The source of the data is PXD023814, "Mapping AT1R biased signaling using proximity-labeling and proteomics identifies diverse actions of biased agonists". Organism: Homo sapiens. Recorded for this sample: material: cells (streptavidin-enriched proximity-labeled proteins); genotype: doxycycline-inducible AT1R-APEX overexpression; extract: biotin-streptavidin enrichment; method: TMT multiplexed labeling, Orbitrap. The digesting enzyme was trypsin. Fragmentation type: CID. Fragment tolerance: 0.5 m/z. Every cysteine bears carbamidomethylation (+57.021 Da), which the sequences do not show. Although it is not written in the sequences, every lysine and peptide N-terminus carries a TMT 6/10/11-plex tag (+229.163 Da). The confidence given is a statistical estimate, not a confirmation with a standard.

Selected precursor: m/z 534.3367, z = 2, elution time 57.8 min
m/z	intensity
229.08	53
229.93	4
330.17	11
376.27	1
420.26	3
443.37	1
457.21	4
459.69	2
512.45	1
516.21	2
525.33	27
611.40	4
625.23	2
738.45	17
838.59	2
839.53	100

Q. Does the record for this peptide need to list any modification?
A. No modifications to list.

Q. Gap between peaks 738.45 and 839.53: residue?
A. Between the peaks lies a gap of 101.08, matching threonine (T), for which the residue mass is 101.05.

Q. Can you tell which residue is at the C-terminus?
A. Leucine or isoleucine [L/I].

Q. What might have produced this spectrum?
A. QVPALTPL
ID confidence: 99%

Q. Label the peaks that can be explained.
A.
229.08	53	y2
229.93	4	none
330.17	11	y3 or a1
376.27	1	none
420.26	3	none
443.37	1	none
457.21	4	b2
459.69	2	none
512.45	1	none
516.21	2	none
525.33	27	p-18^2
611.40	4	y6
625.23	2	b4
738.45	17	b5
838.59	2	none
839.53	100	b6